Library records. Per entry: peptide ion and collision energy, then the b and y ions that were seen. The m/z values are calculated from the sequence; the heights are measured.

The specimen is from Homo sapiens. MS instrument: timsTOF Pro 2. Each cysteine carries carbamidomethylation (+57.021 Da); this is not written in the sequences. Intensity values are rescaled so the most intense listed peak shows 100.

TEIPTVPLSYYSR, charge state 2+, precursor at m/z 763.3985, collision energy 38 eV
231.098,40 "b2"
425.214,95 "y3"
641.350,65 "b6"
675.310,30 "y5"
885.446,100 "y7"
984.515,46 "y8"
1085.563,68 "y9"
1182.615,73 "y10"
1295.699,84 "y11"

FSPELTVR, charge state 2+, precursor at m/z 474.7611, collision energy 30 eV
375.235,30 "y3"
488.319,100 "y4"
617.362,44 "y5"
714.414,79 "y6"
801.446,37 "y7"

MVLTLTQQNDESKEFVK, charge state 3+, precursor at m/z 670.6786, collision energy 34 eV
231.116,33 "b2"
344.200,12 "b3"
369.213,26 "y6²⁺"
393.250,34 "y3"
433.735,59 "y7²⁺"
445.248,40 "b4"
522.292,41 "y4"
548.269,31 "y9²⁺"
558.332,24 "b5"
612.299,36 "y10²⁺"
650.387,30 "y5"
676.328,33 "y11²⁺"
726.852,80 "y12²⁺"
737.419,17 "y6"
783.394,42 "y13²⁺"
809.393,25 "b14²⁺"
833.918,78 "y14²⁺"
866.462,20 "y7"
882.927,35 "b15²⁺"
890.460,100 "y15²⁺"
939.994,18 "y16²⁺"
981.489,16 "y8"
1095.532,30 "y9"
1144.567,20 "b10"
1223.590,31 "y10"
1351.649,17 "y11"

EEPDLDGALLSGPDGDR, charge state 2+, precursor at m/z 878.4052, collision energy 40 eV
347.167,40 "y3"
559.247,95 "y5"
584.256,51 "b5"
616.269,100 "y6"
699.283,47 "b6"
703.301,70 "y7"
816.385,44 "y8"
827.342,46 "b8"
929.469,32 "y9"
940.426,32 "b9"
1000.506,41 "y10"
1053.510,73 "b10"
1057.527,41 "y11"
1140.542,41 "b11"
1172.554,35 "y12"
1400.665,25 "y14"

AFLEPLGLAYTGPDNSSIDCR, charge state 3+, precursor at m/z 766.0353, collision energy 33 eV
332.197,5 "b3"
335.150,76 "y2"
450.177,50 "y3"
461.239,61 "b4"
532.227,76 "y9²⁺"
560.738,100 "y10²⁺"
563.261,59 "y4"
650.293,60 "y5"
728.312,62 "y13²⁺"
728.398,57 "b7"
737.325,71 "y6"
784.854,55 "y14²⁺"
841.482,32 "b8"
851.368,16 "y7"
912.519,15 "b9"
918.433,68 "y17²⁺"
966.395,65 "y8"
1063.447,52 "y9"
1120.469,37 "y10"
1176.630,13 "b11"
1221.516,16 "y11"

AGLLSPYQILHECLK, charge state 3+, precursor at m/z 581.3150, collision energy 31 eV
242.150,52 "b3"
355.234,56 "b4"
520.781,48 "y8²⁺"
549.270,51 "y4"
602.313,66 "y9²⁺"
650.840,100 "y10²⁺"
686.329,51 "y5"
694.356,71 "y11²⁺"
702.382,28 "b7"
750.898,57 "y12²⁺"
798.416,43 "b14²⁺"
799.413,28 "y6"
807.440,45 "y13²⁺"
912.497,38 "y7"
1040.556,38 "y8"
1203.619,21 "y9"

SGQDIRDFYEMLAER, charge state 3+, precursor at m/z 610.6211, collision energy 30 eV
375.199,92 "y3"
456.218,46 "y7²⁺"
460.217,83 "b8²⁺"
488.283,62 "y4"
606.270,79 "b10²⁺"
619.323,100 "y5"
671.790,65 "b11²⁺"
721.858,56 "y11²⁺"
728.332,90 "b12²⁺"
748.366,58 "y6"
772.358,48 "b7"
779.372,69 "y12²⁺"
843.401,65 "y13²⁺"
911.429,55 "y7"
1211.533,72 "b10"
1342.573,43 "b11"

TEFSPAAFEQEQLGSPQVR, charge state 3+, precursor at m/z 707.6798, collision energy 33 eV
250.153,23 "y4²⁺"
274.187,18 "y2"
378.166,26 "b3"
378.722,40 "y7²⁺"
442.751,31 "y8²⁺"
465.198,12 "b4"
499.299,28 "y4"
507.272,34 "y9²⁺"
571.302,25 "y10²⁺"
586.331,11 "y5"
633.288,2 "b6"
635.823,24 "y11²⁺"
643.352,100 "y6"
704.325,57 "b7"
744.876,34 "y13²⁺"
756.436,45 "y7"
828.921,19 "y15²⁺"
851.393,22 "b8"
872.437,21 "y16²⁺"
884.495,20 "y8"
945.971,18 "y17²⁺"
1108.495,15 "b10"
1141.596,20 "y10"

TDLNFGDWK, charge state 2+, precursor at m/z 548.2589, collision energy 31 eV
448.219,50 "y3"
505.241,61 "y4"
652.309,89 "y5"
766.352,100 "y6"
879.436,19 "y7"
994.463,37 "y8"

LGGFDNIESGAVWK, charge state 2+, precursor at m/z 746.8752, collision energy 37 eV
333.192,42 "y2"
490.230,35 "b5"
503.298,34 "y4"
560.319,40 "y5"
604.273,23 "b6"
647.351,29 "y6"
717.357,40 "b7"
776.394,100 "y7"
846.399,24 "b8"
889.478,7 "y8"
1003.521,17 "y9"
1118.548,29 "y10"
1160.558,30 "b12"

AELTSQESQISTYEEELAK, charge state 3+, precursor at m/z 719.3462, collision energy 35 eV
415.219,37 "b4"
441.216,100 "y7²⁺"
589.319,81 "y5"
630.309,14 "b6"
718.362,73 "y6"
881.425,42 "y7"
982.473,17 "y8"
1069.505,82 "y9"
1182.589,34 "y10"

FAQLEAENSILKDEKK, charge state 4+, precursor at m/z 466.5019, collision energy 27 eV
219.113,43 "b2"
347.171,100 "b3"
404.250,35 "y3"
460.255,63 "b4"
519.277,42 "y4"
537.811,60 "y9²⁺"
589.298,40 "b5"
602.333,35 "y10²⁺"
637.851,77 "y11²⁺"
647.372,29 "y5"
660.335,35 "b6"
760.456,63 "y6"
873.540,22 "y7"
960.572,16 "y8"

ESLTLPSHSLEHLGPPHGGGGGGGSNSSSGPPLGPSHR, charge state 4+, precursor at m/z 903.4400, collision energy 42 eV
430.741,69 "y8²⁺"
431.214,70 "b4"
496.263,59 "y4"
553.284,48 "y5"
666.368,42 "y6"
763.421,70 "y7"
860.474,82 "y8"
917.495,38 "y9"
1004.527,33 "y10"
1088.032,68 "b23²⁺"
1376.140,100 "b30²⁺"